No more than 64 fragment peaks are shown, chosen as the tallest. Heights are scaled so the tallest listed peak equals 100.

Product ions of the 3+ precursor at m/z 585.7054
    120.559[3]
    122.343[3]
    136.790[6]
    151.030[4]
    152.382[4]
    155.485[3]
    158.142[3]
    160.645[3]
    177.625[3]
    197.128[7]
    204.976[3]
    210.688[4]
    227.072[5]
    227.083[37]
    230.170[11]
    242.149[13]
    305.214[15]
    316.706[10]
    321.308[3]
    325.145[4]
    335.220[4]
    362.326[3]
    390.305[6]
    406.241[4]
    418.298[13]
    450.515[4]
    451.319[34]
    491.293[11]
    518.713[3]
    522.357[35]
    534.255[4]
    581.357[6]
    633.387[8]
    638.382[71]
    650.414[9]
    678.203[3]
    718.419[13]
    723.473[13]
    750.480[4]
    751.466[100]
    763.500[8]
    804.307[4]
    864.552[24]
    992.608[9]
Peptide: (+304.21)-IYGIIQLQAK(+304.21) (99%)
Monoisotopic mass: 1754.0951 Da | Mass error: -0.4 ppm | Bond coverage: 9 of 9 | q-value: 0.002 | Precursor neutral mass: 1754.094 Da
Fragment assignments: 751.466 (b4); 638.382 (b3); 522.357 (y2); 451.319 (y1); 864.552 (b5); 305.214 (cleaved tag); 242.149 (int. IQ); 418.298 (b1); 723.473 (a4); 650.414 (y3); 992.608 (b6); 633.387 (y3-NH3); 763.500 (y4); 581.357 (b2); 390.305 (a1)

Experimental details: Peptides were generated by digestion with trypsin. The instrument used was Orbitrap Exploris 480. These are deconvoluted peaks, so an ion of higher charge, the precursor included, can appear at its 1+ m/z.